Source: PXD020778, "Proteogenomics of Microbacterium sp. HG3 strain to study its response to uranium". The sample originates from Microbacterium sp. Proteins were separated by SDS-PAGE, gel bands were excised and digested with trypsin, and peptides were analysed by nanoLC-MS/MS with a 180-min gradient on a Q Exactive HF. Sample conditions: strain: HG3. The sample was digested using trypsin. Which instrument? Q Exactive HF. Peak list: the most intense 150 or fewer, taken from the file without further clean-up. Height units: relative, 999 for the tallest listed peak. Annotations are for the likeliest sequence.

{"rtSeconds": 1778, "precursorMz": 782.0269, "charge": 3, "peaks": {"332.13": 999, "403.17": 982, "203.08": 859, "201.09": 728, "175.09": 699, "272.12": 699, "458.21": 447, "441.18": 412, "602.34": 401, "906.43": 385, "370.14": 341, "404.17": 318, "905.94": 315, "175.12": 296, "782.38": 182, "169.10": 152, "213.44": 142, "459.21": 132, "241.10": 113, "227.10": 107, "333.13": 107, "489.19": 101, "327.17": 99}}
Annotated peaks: 169.10 internal PA, 175.09 a2, 175.12 y1, 201.09 internal AE, 203.08 b2, 227.10 internal PE, 272.12 internal AEA, 332.13 b3, 333.13 b3 13C, 403.17 b4, 404.17 b4 13C, 602.34 y5, 905.94 y18^2+, 906.43 y18^2+ 13C
Likeliest peptide: MAEAMPAPENTPSTAGADAERAR - 90%
PTMs: none | Monoisotopic mass: 2343.0583 Da | Matched intensity: 78% | Cleavages seen: 6 of 22 | Measured neutral mass: 2343.059 Da | Residues the ladder does not order: M1-A2, P6-D18, A19-A22